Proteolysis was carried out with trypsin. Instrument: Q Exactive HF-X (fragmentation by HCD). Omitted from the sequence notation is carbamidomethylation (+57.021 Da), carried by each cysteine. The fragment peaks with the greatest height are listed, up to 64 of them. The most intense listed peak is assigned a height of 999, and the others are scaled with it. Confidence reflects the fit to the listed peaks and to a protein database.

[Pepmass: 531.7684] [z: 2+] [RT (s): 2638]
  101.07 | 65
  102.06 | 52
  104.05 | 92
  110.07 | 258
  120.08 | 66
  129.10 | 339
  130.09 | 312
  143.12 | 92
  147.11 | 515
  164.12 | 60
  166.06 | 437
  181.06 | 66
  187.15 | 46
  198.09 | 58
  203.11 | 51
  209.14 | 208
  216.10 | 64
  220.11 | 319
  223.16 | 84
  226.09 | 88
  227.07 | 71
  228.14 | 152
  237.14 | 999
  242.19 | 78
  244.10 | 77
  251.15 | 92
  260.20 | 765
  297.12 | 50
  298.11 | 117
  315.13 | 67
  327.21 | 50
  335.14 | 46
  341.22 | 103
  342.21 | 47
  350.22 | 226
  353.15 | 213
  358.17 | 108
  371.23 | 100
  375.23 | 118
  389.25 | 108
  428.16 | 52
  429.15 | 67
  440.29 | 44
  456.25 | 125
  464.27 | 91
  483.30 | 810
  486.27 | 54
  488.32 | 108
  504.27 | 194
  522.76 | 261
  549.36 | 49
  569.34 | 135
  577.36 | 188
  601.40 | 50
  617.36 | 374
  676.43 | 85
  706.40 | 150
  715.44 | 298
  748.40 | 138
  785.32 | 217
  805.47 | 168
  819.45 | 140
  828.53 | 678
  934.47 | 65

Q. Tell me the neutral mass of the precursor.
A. It is 1061.522 Da, since (m/z − 1.00728) × 2 gives that value.

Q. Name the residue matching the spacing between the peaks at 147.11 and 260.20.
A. Here the gap is 113.09, a match for leucine or isoleucine (L/I) with its residue mass of 113.08.

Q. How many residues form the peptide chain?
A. Its length is 9 residues.

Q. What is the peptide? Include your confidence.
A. QDAMLEDLK
Confidence in the match: 0.99
Lower-ranked matches: none close

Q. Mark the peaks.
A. 101.07 = a1; 102.06 = E immonium; 104.05 = M immonium; 129.10 = y1-H2O; 130.09 = y1-NH3; 147.11 = y1; 216.10 = a2; 226.09 = b2-H2O; 227.07 = b2-NH3; 242.19 = y2-H2O; 244.10 = b2; 260.20 = y2; 297.12 = b3-H2O; 298.11 = b3-NH3; 315.13 = b3; 358.17 = internal LED; 375.23 = y3; 428.16 = b4-H2O; 429.15 = b4-NH3; 486.27 = y4-H2O; 504.27 = y4; 522.76 = precursor-H2O++; 617.36 = y5; 748.40 = y6; 785.32 = b7-H2O; 819.45 = y7; 934.47 = y8

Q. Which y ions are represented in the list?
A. y1, y2, y3, y4, y5, y6, y7 and y8.